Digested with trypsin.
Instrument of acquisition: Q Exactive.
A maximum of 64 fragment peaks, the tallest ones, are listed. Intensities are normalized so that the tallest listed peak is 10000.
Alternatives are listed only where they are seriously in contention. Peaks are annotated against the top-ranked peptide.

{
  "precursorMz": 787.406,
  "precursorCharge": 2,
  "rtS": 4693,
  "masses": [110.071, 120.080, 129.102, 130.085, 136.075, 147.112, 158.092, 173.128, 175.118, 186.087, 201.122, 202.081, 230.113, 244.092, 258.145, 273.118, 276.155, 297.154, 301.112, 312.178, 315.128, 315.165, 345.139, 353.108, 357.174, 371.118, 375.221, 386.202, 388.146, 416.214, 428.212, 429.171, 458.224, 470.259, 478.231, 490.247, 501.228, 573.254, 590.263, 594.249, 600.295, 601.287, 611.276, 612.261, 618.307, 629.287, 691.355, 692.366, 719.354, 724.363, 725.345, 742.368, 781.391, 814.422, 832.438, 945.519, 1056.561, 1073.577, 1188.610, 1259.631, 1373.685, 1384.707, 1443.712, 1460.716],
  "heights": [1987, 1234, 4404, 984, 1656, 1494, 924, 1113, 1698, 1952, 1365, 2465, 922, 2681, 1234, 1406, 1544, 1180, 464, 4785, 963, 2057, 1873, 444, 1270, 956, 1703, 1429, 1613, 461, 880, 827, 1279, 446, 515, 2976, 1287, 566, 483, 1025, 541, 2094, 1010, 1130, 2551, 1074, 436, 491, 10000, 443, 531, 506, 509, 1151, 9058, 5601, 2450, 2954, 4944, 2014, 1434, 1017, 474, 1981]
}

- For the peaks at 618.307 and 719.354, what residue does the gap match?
  A difference of 101.047 is observed; it matches threonine (T), residue mass 101.048.

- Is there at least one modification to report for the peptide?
  None.

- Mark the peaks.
  y1-H2O = 129.102; y1-NH3 = 130.085; y1 = 147.112; int. NA-CO = 158.092; a2 = 173.128; int. NA = 186.087; b2 = 201.122; int. SN = 202.081; int. TQ = 230.113; int. DQ = 244.092; y2-H2O = 258.145; int. SNA = 273.118; y2 = 276.155; b3-H2O = 297.154; int. NAD = 301.112; int. ADQ = 315.128; b3 = 315.165; int. TQD = 345.139; int. DQL = 357.174; y3 = 375.221; b4 = 386.202; int. SNAD = 388.146; int. ADQL = 428.212; int. NADQ = 429.171; int. LTQD = 458.224; int. DQLL = 470.259; y4 = 490.247; b5 = 501.228; y5-H2O = 600.295; a6 = 601.287; b6-H2O = 611.276; b6-NH3 = 612.261; y5 = 618.307; b6 = 629.287; y6 = 719.354; b7-H2O = 724.363; b7-NH3 = 725.345; b7 = 742.368; y7-H2O = 814.422; y7 = 832.438; y8 = 945.519; y9-NH3 = 1056.561; y9 = 1073.577; y10 = 1188.610; y11 = 1259.631; y12 = 1373.685; y13 = 1460.716

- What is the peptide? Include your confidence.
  {"ISNADQLLTQDVEK": "99%"}

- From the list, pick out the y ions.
  y1, y2, y3, y4, y5, y6, y7, y8, y9, y10, y11, y12 and y13.

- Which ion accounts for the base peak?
  m/z 719.354 is identified as y6, representing the last 6 residues (TQDVEK), charge 1+.